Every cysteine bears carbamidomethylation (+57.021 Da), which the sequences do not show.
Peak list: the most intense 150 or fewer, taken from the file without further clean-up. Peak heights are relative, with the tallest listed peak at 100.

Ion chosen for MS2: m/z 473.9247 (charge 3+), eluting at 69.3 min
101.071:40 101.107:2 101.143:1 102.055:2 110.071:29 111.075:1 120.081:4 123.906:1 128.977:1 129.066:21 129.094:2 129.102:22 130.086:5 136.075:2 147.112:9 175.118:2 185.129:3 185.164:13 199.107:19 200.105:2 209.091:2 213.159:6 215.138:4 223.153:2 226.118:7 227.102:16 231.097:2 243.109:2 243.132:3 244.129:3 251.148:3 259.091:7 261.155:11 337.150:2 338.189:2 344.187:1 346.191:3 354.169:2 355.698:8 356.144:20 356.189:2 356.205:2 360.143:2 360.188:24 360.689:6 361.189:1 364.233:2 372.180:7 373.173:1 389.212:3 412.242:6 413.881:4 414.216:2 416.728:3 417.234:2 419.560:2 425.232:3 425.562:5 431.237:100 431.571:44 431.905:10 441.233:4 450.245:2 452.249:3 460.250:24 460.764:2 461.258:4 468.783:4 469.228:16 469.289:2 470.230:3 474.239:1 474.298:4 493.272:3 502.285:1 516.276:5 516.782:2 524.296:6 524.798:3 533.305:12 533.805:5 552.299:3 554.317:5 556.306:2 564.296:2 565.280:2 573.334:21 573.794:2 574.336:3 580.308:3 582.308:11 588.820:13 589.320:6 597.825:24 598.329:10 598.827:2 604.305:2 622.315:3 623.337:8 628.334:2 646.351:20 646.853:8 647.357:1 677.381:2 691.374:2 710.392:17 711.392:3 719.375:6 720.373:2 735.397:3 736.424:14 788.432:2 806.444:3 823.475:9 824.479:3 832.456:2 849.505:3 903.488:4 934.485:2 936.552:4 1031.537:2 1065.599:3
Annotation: 147.112 = y(1), 261.155 = y(2), 389.212 = y(3), 460.250 = y(4), 573.334 = y(5), 710.392 = y(6), 355.698 = y(6)^2, 823.475 = y(7), 412.242 = y(7)^2, 936.552 = y(8), 468.783 = y(8)^2, 1065.599 = y(9), 533.305 = y(9)^2, 597.825 = y(10)^2, 646.351 = y(11)^2, 431.237 = y(11)^3, 129.066 = b(2), 226.118 = b(3), 516.276 = b(10)^2, 580.308 = b(11)^2, 129.102 = y(1)-H2O, 130.086 = y(1)-NH3, 244.129 = y(2)-NH3, 556.306 = y(5)-NH3, 806.444 = y(7)-NH3, 524.296 = y(9)-H2O^2, 588.820 = y(10)-H2O^2, 337.150 = b(4)-H2O, 101.071 = a(2), 185.129 = LA internal, 199.107 = PE-CO internal, 209.091 = PE-H2O internal, 215.138 = EI-CO internal, 223.153 = LH-CO internal, 227.102 = PE internal, 231.097 = EE-CO internal, 243.109 = QN internal, 243.132 = EI internal, 251.148 = LH internal, 259.091 = EE internal, 356.144 = PEE internal, 364.233 = ILH internal, 450.245 = HLAQ internal, 469.228 = PEEI internal, 493.272 = EILH internal, 582.308 = PEEIL internal, 101.107 = immonium K, 102.055 = immonium E, 110.071 = immonium H, 111.075 = immonium H M+1, 431.571 = y(11)^3 M+1, 431.905 = y(11)^3 M+2, 469.289 = y(8)^2 M+1, 470.230 = PEEI internal M+1, 516.782 = b(10)^2 M+1, 524.798 = y(9)-H2O^2 M+1, 533.805 = y(9)^2 M+1, 574.336 = y(5) M+1, 589.320 = y(10)-H2O^2 M+1, 598.329 = y(10)^2 M+1, 598.827 = y(10)^2 M+2, 646.853 = y(11)^2 M+1, 647.357 = y(11)^2 M+2, 711.392 = y(6) M+1, 824.479 = y(7) M+1
Ranking: {"GAPEEILHLAQNK": "firm, 99%"}
Modified residues: none
Formula: C62H102N18O20
Explained intensity: 77%
Backbone bonds with an ion: 11 of 12
Protein: Plasma membrane ATPase (AXG93_3856s1110, A0A176VXJ0)
Location: 431-443
Observed mass: 1418.752 Da
Order not fixed by the main ion series: G1-A2
Probably mixed in: VLIALYEK (2+, m/z 474.79): 213.159 = b(2), 552.299 = y(4), 623.337 = y(5), 736.424 = y(6), 849.505 = y(7)

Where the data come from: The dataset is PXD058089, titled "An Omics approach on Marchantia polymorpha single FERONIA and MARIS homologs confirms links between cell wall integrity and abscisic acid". Biological source: Marchantia polymorpha. The study compares Marchantia polymorpha knock-down mutants of the FERONIA homolog (Mpfer-1) and the MARIS homolog (Mpmri-1) with wild-type Tak-1 and Tak-2 by transcriptomics and proteomics. It asks how these cell wall integrity components regulate defense and abscisic acid responses. The sample: run type: fraction series; material: thallus with rhizoids; pooled conditions: Tak-1, Tak-2, Mpfer-1, Mpmri-1; extract: strong cation exchange fractionation; fraction: SCX fraction 8. Digestion was done with trypsin. Acquisition details: instrument Q Exactive Plus, fragmentation HCD.